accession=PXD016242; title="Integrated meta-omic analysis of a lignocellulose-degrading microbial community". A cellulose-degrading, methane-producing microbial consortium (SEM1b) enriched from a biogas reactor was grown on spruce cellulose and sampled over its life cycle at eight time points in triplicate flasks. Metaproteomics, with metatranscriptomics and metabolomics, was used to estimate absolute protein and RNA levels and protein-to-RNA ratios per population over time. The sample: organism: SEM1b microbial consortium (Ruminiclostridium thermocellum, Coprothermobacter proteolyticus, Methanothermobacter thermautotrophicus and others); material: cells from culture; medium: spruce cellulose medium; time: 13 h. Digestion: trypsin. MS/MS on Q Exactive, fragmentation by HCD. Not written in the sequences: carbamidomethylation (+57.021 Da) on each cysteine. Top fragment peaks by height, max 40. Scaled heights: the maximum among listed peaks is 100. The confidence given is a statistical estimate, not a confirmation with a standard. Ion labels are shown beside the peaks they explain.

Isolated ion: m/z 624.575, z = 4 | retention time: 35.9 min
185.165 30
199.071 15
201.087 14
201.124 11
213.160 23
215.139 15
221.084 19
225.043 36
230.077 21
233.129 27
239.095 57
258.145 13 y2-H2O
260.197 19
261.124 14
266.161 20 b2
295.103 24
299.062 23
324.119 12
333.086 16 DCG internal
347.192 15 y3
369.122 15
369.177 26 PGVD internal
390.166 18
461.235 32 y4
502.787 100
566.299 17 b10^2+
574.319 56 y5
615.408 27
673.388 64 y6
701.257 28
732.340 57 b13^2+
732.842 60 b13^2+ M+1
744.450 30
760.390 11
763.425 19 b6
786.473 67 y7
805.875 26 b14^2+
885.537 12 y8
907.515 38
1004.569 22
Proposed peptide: HKPIWTPGVDCGDFVIVINAEK
Est. probability: 90%
Modifications: only the fixed ones
Formula: C114H175N29O32S
Calculated monoisotopic mass: 2494.2679 Da
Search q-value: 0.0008
Taxon: Coprothermobacter proteolyticus
Order not fixed by the main ion series: H1-K2, P3-T6, P7-D10, C11-D13, A20-K22